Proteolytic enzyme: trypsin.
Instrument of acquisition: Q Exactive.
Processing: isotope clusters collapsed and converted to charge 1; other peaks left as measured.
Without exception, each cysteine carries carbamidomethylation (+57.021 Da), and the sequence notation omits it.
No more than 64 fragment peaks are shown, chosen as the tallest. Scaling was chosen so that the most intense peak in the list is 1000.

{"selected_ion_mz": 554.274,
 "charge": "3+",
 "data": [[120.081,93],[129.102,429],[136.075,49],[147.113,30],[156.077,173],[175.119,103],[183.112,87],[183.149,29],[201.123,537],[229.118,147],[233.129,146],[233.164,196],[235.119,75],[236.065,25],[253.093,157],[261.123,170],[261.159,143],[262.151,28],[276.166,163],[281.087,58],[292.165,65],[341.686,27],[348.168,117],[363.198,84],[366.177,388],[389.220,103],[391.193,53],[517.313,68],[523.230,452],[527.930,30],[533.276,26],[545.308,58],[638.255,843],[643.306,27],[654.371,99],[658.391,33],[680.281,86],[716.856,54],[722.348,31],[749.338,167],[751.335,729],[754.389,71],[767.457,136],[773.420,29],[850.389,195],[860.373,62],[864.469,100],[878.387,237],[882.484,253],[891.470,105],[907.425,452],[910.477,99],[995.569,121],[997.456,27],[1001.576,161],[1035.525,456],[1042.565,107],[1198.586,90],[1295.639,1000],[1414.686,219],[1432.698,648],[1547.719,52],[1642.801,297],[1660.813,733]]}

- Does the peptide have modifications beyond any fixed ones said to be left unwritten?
  None to report.

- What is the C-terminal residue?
  Arginine, written R.

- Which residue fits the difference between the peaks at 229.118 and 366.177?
  The match is histidine (H): gap 137.059, residue mass 137.059.

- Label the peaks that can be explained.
  y1 +R 175.119 | y2 +S 262.151 | y3 +T 363.198 | y4 +C 523.230 | y5 +D 638.255 | y6 +I 751.335 | y8 +GV 907.425 | y9 +K 1035.525 | y10 +Y 1198.586 | y11 +P 1295.639 | y12 +H 1432.698 | y12²⁺ 716.856 | y13 +D 1547.719 | b2 +LD 229.118 | b3 +H 366.177 | b6 +PYK 754.389 | b8 +GV 910.477 | y12-H2O 1414.686 | b3-H2O 348.168 | a2 201.123 | a8 882.484 | precursor 1660.813 | internal PY-CO 233.129 | internal HP 235.119 | internal DH 253.093 | internal PY 261.123 | internal YK 292.165 | internal PYK 389.220 | internal PYKGV 545.308 | internal PYKGVI 658.391 | imm. Y 136.075

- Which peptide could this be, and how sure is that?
  LDHPYKGVIDCTSR
Assignment confidence: 99%

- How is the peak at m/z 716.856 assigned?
  m/z: 716.856 | Ion: y12²⁺ | Description: the last 12 residues (HPYKGVIDCTSR), charge 2+